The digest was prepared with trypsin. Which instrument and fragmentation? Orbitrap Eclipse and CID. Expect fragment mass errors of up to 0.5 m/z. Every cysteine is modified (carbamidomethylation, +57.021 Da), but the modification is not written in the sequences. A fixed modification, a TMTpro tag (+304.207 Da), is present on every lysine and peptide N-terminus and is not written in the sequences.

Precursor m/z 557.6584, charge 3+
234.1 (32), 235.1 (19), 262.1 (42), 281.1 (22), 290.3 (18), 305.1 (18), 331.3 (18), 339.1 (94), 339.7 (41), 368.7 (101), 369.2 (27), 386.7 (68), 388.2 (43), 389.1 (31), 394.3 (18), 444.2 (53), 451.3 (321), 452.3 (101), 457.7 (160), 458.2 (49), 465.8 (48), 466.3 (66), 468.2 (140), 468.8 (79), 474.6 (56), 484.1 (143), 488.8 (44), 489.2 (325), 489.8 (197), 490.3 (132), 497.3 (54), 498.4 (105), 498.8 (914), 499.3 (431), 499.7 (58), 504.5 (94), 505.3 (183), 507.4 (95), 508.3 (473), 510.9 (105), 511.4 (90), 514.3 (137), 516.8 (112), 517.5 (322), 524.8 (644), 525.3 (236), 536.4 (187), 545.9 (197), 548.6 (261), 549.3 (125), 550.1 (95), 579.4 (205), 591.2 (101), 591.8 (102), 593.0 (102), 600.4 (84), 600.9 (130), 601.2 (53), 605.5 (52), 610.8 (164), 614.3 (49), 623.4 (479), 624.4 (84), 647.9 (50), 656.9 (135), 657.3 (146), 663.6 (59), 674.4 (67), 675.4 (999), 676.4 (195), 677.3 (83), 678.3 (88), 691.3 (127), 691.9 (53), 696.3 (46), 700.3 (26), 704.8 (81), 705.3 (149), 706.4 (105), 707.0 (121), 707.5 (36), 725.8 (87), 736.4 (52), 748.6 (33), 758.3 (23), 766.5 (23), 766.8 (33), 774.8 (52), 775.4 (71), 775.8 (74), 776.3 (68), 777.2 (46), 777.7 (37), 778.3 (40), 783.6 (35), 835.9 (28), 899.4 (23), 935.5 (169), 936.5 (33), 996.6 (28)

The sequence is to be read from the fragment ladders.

The 3+ precursor at m/z 557.6584 corresponds to a neutral mass of 1669.953 Da.

y-ion series, C-terminus onward, starting at 19.018 (water plus a proton):
y1 451.3: +432.3 = K(+304.21)
y2 508.3: +57.0 = G
y3 623.4: +115.1 = D
y4 736.4: +113.0 = L/I
y5 899.4: +163.0 = Y
y6 996.6: +97.2 = P
Subtract the last y ion from the whole peptide (MH+): 674.4 = a gap, left open

From a start of one proton (1.007), the b ions read from the N-terminal end:
b(n) 675.4: +674.4 = a gap, left open
b(n) 935.5: +260.1 = a mass that would fit E + M, or F + L/I, or L/I + M(+15.99), or P + Y

What the steps support is [674.4 Da]PYLDGK; they leave the rest open. Read L as L or I.

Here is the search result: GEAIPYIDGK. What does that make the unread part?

674.4: [TMTpro]-GEAI, 674.392 by calculation
Calculated mass 1669.954 Da; observed 1669.953 Da.

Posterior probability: 99%
Fragment ions: y4++ (368.7) | b5++ (386.7) | y1 (451.3) | y1 isotope (452.3) | b6++ (468.2) | y6++ (498.8) | y2 (508.3) | b7++ (524.8) | b9++ (610.8) | y3 (623.4) | y3 isotope (624.4) | b4-H2O (657.3) | b4 (675.4) | b4 isotope (676.4) | y4 (736.4) | y5 (899.4) | b6 (935.5) | b6 isotope (936.5) | y6 (996.6)